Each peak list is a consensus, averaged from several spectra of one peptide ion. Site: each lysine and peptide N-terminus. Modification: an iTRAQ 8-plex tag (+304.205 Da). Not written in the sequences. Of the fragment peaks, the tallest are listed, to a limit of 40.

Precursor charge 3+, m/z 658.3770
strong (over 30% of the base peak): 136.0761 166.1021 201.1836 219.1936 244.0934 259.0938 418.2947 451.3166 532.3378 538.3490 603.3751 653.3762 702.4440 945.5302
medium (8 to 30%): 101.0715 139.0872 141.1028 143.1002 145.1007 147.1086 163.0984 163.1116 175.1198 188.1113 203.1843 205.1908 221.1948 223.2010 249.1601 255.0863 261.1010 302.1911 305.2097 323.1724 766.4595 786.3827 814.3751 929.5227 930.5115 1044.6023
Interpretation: INAVQDVYLDSK
Posterior probability: 99%
Other candidates: -
Theoretical neutral mass: 1972.1091 Da; Bonds covered: 10 of 11; Protein match: Fructose-bisphosphate aldolase class 1 (fbaB, P0A991); Position in protein: 335-346; Organism: Escherichia coli; Order not fixed by the main ion series: Q5-D6
Annotation: 101.0715 (immonium Q); 136.0761 (immonium Y); 244.0934 (int QD); 305.2097 (intact tag); 418.2947 (b1); 451.3166 (y1); 532.3378 (b2); 538.3490 (y2); 603.3751 (b3); 653.3762 (y3); 702.4440 (b4); 766.4595 (y4); 929.5227 (y5); 930.5115 (y5 M+1); 945.5302 (b6); 1044.6023 (b7)

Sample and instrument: The biological material was derived from Escherichia coli. The spectra were recorded with HCD fragmentation.